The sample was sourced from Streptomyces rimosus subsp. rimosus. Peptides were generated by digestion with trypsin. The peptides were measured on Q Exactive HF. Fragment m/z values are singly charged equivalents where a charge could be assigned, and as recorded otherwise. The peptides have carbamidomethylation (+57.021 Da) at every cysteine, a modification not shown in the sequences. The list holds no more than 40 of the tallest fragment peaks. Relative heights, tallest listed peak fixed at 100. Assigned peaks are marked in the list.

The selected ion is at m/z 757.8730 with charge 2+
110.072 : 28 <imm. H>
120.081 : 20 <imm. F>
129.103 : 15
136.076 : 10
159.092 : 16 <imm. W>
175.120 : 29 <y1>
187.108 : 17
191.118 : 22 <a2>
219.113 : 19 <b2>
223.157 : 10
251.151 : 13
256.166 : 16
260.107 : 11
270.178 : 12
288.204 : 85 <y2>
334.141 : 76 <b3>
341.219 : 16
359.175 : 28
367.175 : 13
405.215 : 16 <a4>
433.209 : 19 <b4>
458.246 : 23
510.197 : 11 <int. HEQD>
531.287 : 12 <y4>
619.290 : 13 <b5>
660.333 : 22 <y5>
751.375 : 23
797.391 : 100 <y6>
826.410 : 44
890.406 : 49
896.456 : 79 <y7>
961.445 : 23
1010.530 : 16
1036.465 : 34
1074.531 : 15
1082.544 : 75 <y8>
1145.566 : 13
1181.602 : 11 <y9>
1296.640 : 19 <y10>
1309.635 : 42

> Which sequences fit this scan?
AFDVWVHEQDLR
Confidence: 99%